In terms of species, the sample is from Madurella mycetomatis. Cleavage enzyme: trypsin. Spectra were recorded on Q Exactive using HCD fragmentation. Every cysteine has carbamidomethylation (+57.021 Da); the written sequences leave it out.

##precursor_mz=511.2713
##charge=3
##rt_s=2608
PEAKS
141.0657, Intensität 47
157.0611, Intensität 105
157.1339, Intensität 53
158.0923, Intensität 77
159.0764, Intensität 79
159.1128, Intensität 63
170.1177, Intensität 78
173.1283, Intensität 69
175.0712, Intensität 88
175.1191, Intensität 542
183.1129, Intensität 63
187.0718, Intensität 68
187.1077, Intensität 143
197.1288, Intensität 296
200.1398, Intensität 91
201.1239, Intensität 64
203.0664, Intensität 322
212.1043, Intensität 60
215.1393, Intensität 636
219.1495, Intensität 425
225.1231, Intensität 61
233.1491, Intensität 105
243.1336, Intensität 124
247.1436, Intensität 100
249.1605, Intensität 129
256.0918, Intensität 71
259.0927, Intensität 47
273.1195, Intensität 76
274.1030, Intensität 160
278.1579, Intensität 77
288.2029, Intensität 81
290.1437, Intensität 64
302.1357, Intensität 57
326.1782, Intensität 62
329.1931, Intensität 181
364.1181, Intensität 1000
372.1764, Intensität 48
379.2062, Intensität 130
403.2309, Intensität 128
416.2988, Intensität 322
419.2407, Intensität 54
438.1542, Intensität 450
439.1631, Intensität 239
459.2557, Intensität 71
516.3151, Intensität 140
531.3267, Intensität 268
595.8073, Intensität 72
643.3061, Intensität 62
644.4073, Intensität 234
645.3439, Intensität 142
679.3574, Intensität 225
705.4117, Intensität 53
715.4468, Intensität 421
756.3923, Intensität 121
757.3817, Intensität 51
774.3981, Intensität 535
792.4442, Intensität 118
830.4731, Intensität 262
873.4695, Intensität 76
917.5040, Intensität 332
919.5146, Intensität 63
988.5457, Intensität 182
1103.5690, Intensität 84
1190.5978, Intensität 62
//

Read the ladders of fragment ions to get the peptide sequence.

The neutral mass calculated from the precursor m/z 511.2713 and charge 3+ is 1530.792 Da.

Here is the y series, read from the C-terminus and starting from water plus a proton (19.018):
y1 175.1191: +156.1013 = R
y2 288.2029: +113.0838 = L/I
y3 416.2988: +128.0959 = K
y4 531.3267: +115.0279 = D
y5 644.4073: +113.0806 = L/I
y6 715.4468: +71.0395 = A
y7 830.4731: +115.0263 = D
y8 917.5040: +87.0309 = S
y9 988.5457: +71.0417 = A
y10 1103.5690: +115.0233 = perhaps D
y11 1190.5978: +87.0288 = S
Final y -> MH+: 341.20 = a gap, not read here

These singly charged ions give only part of the sequence: [341.20]S[115.0233]ASDALDKLR. Mass does not tell L from I, so L stands for either.

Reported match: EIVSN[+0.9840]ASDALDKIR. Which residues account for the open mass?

- EIV: calculated 341.195, observed 341.20
- N[+0.9840]: calculated 115.027, observed 115.0233
Peptide mass: 1530.789 Da (calculated).

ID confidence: 0.99
Peaks accounted for: 141.07 = internal AS-H2O; 158.09 = y1-NH3; 159.08 = internal AS; 159.11 = internal VS-CO; 175.07 = internal SN[+0.9840]-CO; 175.12 = y1; 187.07 = internal N[+0.9840]A; 187.11 = internal VS; 200.14 = y3-NH3^2; 203.07 = internal SN[+0.9840]; 215.14 = a2; 225.12 = b2-H2O; 243.13 = b2; 256.09 = internal SN[+0.9840]A-H2O; 274.10 = internal SN[+0.9840]A; 288.20 = y2; 302.14 = internal VSN[+0.9840]; 416.30 = y3; 459.26 = y8^2; 531.33 = y4; 595.81 = y11^2; 644.41 = y5; 645.34 = y12^2; 715.45 = y6; 830.47 = y7; 917.50 = y8; 988.55 = y9; 1103.57 = y10; 1190.60 = y11